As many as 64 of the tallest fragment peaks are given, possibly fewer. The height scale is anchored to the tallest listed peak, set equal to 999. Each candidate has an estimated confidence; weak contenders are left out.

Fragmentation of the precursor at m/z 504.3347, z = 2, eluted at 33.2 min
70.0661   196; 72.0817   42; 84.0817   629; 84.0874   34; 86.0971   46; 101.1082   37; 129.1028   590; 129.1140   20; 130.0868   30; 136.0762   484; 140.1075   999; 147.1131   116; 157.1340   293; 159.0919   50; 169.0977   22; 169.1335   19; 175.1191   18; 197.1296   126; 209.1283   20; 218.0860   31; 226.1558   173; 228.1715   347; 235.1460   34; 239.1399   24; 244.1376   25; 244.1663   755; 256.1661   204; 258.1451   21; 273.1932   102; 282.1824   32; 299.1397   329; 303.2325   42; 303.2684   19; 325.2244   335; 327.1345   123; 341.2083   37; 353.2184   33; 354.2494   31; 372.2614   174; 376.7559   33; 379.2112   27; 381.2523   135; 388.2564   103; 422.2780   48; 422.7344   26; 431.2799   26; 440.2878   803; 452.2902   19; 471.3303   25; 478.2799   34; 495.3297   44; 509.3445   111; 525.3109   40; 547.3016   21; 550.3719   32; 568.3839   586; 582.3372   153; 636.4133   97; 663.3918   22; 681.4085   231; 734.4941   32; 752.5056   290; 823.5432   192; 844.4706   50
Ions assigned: 147.1131: y1 +K, 244.1663: y2 +P, 372.2614: y3 +K, 471.3303: y4 +V, 568.3839: y5 +P, 752.5056: y6 +K[Propionyl], 376.7559: y6++, 823.5432: y7 +A, 256.1661: b2 +K[Propionyl]A, 440.2878: b3 +K[Propionyl], 636.4133: b5 +PV, 431.2799: b7++ +KP, 129.1028: y1-H2O, 130.0868: y1-NH3, 226.1558: y2-H2O, 354.2494: y3-H2O, 239.1399: b2-NH3, 422.2780: b3-H2O, 157.1340: a1, 228.1715: a2, 495.3297: parent-H2O++, 169.1335: int(PV-CO), 197.1296: int(PV), 282.1824: int(K[Propionyl]P), 325.2244: int(PVK), 353.2184: int(AK[Propionyl]P), 381.2523: int(K[Propionyl]PV), 452.2902: int(AK[Propionyl]PV), 509.3445: int(K[Propionyl]PVK), 70.0661: imm(P), 72.0817: imm(V), 84.0817: imm(K-NH3), 101.1082: imm(K)
Suggested sequence: K[Propionyl]AK[Propionyl]PVKPK
Conf.: probable
Close rivals: [Propionyl]-KAK[Propionyl]PVKPK (outside chance)
The peaks do not settle the modification site.
Modifications: propionylation on K1 and propionylation on K3; Calculated mass: 1006.6539 Da; Precursor mass error: +0.9 ppm; Backbone bonds with an ion: 7 of 7; Protein: Histone H1.0 (H1-0, P07305); Precursor neutral mass: 1006.655 Da; Order not fixed by the main ion series: none

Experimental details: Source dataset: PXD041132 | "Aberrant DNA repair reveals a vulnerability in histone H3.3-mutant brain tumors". In terms of species, the sample is from Homo sapiens. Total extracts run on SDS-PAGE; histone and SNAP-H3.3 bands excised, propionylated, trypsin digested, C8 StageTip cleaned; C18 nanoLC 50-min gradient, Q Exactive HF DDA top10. Experimental condition: strain: U2OS; material: cells (histone gel bands from total extract). Digest: trypsin. The measurements used Q Exactive HF as the mass spectrometer and HCD for fragmentation.